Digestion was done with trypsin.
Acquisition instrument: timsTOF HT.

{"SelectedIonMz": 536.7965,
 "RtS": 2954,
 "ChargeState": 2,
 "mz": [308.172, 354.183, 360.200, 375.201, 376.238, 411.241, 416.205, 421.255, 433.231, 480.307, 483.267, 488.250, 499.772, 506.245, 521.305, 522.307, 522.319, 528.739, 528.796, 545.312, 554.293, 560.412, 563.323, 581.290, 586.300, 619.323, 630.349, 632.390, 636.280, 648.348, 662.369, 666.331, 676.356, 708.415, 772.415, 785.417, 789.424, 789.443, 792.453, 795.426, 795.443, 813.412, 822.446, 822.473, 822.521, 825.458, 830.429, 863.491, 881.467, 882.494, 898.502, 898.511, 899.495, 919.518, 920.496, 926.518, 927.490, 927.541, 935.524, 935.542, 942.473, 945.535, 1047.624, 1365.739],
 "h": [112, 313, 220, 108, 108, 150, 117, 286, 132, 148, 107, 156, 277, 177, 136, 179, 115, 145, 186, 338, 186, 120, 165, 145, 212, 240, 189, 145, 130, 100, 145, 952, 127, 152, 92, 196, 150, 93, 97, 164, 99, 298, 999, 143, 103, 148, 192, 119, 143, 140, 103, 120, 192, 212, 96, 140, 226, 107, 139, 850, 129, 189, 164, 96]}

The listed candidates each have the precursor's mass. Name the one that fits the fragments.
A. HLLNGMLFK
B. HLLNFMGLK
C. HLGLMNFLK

Result: C, HLGLMNFLK.

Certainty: 0.99
Annotated peaks:
y4: 521.305
y7: 822.446
y8: 935.542
b3: 308.172
b4: 421.255
b6: 666.331
b7: 813.412
int(NFL): 375.201
int(LMNF): 506.245